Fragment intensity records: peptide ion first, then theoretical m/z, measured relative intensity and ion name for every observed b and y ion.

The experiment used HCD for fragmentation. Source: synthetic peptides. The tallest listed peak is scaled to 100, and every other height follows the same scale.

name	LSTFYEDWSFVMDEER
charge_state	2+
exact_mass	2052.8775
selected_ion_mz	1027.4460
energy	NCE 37
# m/e | Abundance | assignment
175.119 | 81 | y1
201.123 | 12 | b2
304.162 | 45 | y2
433.204 | 66 | y3
548.231 | 24 | y4
679.272 | 49 | y5
778.340 | 38 | y6
925.408 | 44 | y7
1012.440 | 85 | y8
1198.520 | 100 | y9
1313.547 | 56 | y10
1442.589 | 61 | y11
1605.653 | 33 | y12

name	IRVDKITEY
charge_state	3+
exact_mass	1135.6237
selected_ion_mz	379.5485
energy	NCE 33
# m/e | Abundance | assignment
182.081 | 63 | y1
270.192 | 17 | b2
306.695 | 2 | b5^2+
363.237 | 8 | b6^2+
369.261 | 4 | b3
413.761 | 9 | b7^2+
478.282 | 5 | b8^2+
484.288 | 100 | b4
512.277 | 1 | y8^2+
612.383 | 52 | b5
725.467 | 5 | b6
826.515 | 2 | b7

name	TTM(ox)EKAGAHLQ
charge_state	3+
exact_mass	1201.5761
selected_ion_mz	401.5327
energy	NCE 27
# m/e | Abundance | assignment
147.076 | 69 | y1
203.103 | 18 | b2
260.160 | 28 | y2
397.219 | 9 | y3
427.230 | 8 | y8^2+
472.219 | 11 | b9^2+
500.748 | 86 | y9^2+
525.278 | 24 | y5
551.271 | 100 | y10^2+
596.315 | 29 | y6
724.410 | 9 | y7
853.453 | 8 | y8

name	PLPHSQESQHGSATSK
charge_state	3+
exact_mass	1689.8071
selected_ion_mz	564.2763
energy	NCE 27
# m/e | Abundance | assignment
147.113 | 1 | y1
211.144 | 16 | b2
344.175 | 2 | y7^2+
451.720 | 2 | y9^2+
550.283 | 4 | y6
571.273 | 1 | b10^2+
623.787 | 10 | y12^2+
687.342 | 3 | y7
692.316 | 7 | y13^2+
740.842 | 100 | y14^2+
797.384 | 1 | y15^2+
1246.566 | 1 | y12

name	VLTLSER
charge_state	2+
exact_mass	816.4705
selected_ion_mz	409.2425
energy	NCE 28
# m/e | Abundance | assignment
175.119 | 10 | y1
213.160 | 22 | b2
314.207 | 4 | b3
391.194 | 12 | y3
504.278 | 16 | y4
605.325 | 100 | y5
718.409 | 15 | y6